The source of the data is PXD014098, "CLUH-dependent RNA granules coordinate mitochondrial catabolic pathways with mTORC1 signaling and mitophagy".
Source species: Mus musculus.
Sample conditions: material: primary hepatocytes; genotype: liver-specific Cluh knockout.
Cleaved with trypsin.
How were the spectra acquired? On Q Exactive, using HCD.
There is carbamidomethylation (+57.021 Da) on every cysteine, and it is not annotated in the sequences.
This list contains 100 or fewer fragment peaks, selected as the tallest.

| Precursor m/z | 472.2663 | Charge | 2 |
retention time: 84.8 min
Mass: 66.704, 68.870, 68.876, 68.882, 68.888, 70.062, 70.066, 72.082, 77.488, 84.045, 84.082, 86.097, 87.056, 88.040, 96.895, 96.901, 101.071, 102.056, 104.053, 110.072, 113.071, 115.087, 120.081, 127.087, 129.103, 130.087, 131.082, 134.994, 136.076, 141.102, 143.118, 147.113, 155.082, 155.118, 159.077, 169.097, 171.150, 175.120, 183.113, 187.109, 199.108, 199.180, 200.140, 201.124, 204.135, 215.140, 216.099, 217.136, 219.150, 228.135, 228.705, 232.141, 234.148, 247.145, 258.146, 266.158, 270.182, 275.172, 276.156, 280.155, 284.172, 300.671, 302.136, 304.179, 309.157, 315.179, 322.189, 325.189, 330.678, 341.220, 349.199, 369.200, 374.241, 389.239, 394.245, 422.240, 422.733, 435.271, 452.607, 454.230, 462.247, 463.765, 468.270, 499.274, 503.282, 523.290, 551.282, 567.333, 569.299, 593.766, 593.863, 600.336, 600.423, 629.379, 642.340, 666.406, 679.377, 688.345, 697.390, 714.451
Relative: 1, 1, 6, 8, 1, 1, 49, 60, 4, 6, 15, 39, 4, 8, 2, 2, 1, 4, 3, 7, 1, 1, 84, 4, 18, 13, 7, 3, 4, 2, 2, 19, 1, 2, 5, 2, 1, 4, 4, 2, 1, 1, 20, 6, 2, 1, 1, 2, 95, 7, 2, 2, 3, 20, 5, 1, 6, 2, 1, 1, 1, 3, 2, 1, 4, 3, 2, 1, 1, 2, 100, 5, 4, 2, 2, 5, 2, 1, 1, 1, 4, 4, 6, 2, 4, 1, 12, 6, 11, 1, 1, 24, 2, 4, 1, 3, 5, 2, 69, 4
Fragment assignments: 147.113 [y1 +K] | 276.156 [y2 +E] | 389.239 [y3 +L] | 503.282 [y4 +N] | 600.336 [y5 +P] | 300.671 [y5++] | 697.390 [y6 +P] | 349.199 [y6++] | 422.733 [y7++ +F] | 247.145 [b2 +VF] | 129.103 [y1-H2O] | 130.087 [y1-NH3] | 258.146 [y2-H2O] | 679.377 [y6-H2O] | 219.150 [a2] | 200.140 [internal-NL-CO] | 228.135 [internal-NL] | 309.157 [internal-PPN] | 325.189 [internal-PNL] | 422.240 [internal-PPNL] | 454.230 [internal-PNLE] | 551.282 [internal-PPNLE] | 70.066 [P immonium] | 72.082 [V immonium] | 84.045 [E-H2O immonium] | 84.082 [K-NH3 immonium] | 86.097 [L/I immonium] | 87.056 [N immonium] | 102.056 [E immonium] | 120.081 [F immonium]
Best match: VFPPNLEK
Confidence in the match: secure, 99%
Elemental formula: C45H70N10O12
Backbone bonds with an ion: 7 of 7
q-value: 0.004
From protein: Flavin-containing monooxygenase 5 (Fmo5, P97872)
Residues: 356-363
Species: Mus musculus
Precursor neutral mass: 942.518 Da
Order not shown by the fragments: none